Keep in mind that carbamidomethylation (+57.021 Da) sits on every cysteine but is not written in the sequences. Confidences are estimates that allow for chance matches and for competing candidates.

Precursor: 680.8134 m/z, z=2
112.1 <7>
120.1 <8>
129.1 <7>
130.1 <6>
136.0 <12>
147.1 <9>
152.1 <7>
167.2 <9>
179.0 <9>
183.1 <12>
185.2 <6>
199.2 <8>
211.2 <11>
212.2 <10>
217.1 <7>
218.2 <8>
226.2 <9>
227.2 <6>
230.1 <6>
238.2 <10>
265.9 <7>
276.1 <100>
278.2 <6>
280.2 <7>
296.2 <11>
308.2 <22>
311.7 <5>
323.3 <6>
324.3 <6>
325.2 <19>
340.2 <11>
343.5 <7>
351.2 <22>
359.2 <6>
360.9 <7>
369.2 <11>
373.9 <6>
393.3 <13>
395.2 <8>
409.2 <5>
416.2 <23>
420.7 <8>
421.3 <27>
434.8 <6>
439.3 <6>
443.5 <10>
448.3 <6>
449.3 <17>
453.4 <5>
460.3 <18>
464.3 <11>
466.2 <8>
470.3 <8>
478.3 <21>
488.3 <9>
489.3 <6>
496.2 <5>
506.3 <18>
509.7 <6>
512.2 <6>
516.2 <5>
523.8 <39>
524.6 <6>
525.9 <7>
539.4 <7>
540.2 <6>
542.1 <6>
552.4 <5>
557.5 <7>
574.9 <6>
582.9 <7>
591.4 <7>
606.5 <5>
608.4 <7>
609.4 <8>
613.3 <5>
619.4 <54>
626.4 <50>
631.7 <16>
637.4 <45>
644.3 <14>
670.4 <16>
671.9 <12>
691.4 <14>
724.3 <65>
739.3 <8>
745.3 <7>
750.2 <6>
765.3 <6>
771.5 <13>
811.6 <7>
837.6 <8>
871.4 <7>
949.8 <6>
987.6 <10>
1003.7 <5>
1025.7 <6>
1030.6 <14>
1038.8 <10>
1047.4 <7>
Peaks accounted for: 179.0 y1, 276.1 y2, 724.3 y6, 837.6 y7, 1047.4 y9, 217.1 b2, 637.4 b6, 359.2 y3-H3PO4, 416.2 y4-H3PO4, 626.4 y6-H3PO4, 739.3 y7-H3PO4, 199.2 b2-H2O, 296.2 b3-H2O, 393.3 b4-H2O, 506.3 b5-H2O, 619.4 b6-H2O, 987.6 b10-H3PO4, 631.7 prec-H3PO4^2, 671.9 prec-H2O^2
Best match: ESPPLLPLGT[Phospho]PC
Posterior probability: 99%
PTMs: phosphorylation on T10
Chemical formula: C57H94N13O21PS
Monoisotopic mass: 1359.6146 Da
Mass error: -1.7 ppm
Matched intensity: 39%
Bond coverage: 6 of 11
Source protein: G-protein coupled receptor 37-like 1 (GPR37L1, O60883)
Measured neutral mass: 1359.612 Da
Residues the ladder does not order: E1-S2, P4-L5, P7-T10

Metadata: The sample is from Homo sapiens. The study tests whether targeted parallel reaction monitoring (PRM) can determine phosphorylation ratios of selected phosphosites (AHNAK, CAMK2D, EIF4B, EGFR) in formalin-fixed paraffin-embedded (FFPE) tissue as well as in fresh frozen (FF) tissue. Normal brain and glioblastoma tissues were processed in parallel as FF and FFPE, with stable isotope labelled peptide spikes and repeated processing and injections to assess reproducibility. Analysis was carried out on Orbitrap Fusion Lumos. Fragment masses are of low resolution, good to about 0.5 m/z.